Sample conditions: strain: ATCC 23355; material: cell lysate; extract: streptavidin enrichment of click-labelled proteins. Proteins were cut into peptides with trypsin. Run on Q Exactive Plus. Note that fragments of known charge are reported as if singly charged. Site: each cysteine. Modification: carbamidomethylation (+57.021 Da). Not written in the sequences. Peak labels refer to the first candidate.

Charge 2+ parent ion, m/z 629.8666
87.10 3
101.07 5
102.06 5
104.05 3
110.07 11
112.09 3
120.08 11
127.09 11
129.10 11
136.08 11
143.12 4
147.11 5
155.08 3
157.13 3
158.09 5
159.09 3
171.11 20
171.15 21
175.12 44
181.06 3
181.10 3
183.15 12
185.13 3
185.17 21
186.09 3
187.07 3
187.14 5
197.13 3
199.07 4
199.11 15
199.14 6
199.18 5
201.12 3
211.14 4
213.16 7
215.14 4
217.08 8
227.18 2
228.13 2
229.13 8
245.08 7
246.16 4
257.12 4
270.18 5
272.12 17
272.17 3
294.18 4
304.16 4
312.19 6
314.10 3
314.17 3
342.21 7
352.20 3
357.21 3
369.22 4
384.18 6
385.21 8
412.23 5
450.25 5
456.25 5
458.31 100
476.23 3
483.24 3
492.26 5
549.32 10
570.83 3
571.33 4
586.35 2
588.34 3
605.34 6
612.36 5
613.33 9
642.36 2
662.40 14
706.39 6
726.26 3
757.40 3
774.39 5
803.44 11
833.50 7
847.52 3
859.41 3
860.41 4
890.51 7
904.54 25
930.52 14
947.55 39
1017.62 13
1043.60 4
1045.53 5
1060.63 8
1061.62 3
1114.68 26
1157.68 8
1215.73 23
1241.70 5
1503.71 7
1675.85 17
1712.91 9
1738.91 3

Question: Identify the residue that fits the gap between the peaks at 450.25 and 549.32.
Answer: The peaks are 99.07 apart, matching valine (V) with residue mass 99.07.

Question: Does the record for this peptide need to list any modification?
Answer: Yes. On the peptide: carbamylation on K6.

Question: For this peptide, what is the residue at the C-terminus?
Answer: Arginine, i.e. R.

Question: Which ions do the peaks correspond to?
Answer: y1 175.12 | y3 450.25 | y4 549.32 | y5 662.40 | y6 833.50 | y8 947.55 | y9 1060.63 | y10 1157.68 | b2 199.11 | b3 312.19 | b4 369.22 | y1-NH3 158.09 | y8-NH3 930.52 | y9-NH3 1043.60 | y10-NH3^2 570.83 | b2-H2O 181.10 | b3-H2O 294.18 | a2 171.11 | int IGG 228.13 | int GK(carb)I 342.21 | immonium Q 101.07 | immonium R-NH3 112.09 | immonium F 120.08

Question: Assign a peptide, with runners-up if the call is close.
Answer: TPIGGK(carb)IVFQR (strong, 90%)

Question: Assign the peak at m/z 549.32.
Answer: Peak m/z 549.32 -> y4: the last 4 residues (VFQR), charge 1+.

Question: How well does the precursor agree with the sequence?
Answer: A theoretical m/z of 629.8670 puts the error at -0.6 ppm.